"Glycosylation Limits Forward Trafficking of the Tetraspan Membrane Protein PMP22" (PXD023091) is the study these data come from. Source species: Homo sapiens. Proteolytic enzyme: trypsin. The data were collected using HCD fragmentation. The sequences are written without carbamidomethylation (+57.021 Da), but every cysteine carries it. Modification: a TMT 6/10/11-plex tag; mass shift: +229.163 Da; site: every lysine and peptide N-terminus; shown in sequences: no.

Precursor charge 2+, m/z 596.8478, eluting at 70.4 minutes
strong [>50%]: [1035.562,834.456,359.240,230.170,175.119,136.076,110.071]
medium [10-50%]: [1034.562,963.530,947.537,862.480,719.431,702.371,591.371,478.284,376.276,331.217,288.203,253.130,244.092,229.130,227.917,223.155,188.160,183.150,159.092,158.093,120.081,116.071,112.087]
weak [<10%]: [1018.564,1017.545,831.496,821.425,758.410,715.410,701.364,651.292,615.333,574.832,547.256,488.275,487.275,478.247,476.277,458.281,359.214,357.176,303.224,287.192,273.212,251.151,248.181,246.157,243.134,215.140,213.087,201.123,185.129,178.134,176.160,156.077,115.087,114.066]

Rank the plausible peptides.
TFLQDLAR
Confidence in the match: 0.99

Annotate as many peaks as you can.
112.087 is Imm-R-NH3, 120.081 is Imm-F, 158.093 is y1-NH3, 175.119 is y1, 185.129 is int. LA, 229.130 is y2-NH3, 230.170 is tag ion, 244.092 is int. QD, 246.157 is y2, 303.224 is a1, 331.217 is b1, 357.176 is int. LQD, 359.240 is y3, 478.284 is b2, 591.371 is b3, 715.410 is y6, 719.431 is b4, 834.456 is b5, 862.480 is y7, 947.537 is b6

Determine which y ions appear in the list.
y1, y2, y3, y6 and y7.